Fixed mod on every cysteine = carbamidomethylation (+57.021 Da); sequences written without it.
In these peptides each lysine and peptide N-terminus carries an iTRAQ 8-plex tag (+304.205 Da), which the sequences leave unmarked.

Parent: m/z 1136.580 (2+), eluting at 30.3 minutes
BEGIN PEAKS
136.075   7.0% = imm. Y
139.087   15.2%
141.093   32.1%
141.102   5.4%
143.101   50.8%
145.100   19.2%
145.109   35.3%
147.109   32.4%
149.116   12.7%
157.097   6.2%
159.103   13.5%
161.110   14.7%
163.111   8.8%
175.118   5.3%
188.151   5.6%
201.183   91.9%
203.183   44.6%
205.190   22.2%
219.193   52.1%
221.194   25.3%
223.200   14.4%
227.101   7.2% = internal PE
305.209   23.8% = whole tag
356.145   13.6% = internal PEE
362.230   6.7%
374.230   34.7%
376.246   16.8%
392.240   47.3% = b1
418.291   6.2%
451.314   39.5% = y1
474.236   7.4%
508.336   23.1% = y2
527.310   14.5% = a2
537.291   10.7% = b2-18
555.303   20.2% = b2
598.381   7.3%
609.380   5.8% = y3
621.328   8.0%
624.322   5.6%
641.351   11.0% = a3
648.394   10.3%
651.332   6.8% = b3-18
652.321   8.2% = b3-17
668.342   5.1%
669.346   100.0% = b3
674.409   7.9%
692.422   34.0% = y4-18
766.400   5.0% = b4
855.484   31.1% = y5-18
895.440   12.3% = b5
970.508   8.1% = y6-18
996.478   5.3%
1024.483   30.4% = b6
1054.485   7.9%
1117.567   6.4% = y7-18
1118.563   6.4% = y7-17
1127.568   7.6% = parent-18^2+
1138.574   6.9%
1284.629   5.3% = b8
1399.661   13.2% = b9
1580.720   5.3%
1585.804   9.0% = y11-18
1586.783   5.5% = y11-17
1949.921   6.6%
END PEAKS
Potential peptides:
1. SYNPEELFDYTTGK - secure
Modified residues: only the fixed ones | Explained intensity: 44% | Bond coverage: 11 of 13 | Protein's organism: Microcystis aeruginosa | Precursor neutral mass: 2271.145 Da | Residues the ladder does not order: L7-F8, Y10-T11

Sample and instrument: Derived from Microcystis aeruginosa. Conditions of this sample: strain: FACHB-905; material: cells; medium: BG-11 with varied phosphorus; time: 7 days; mixed conditions: phosphorus 5.4 mg/L (2 replicates), 0.054 mg/L (3 replicates), 0 mg/L (3 replicates); fraction: SCX fraction 5. The proteins underwent trypsin digestion. Instrument used: Q Exactive HF. Fragmentation used: HCD.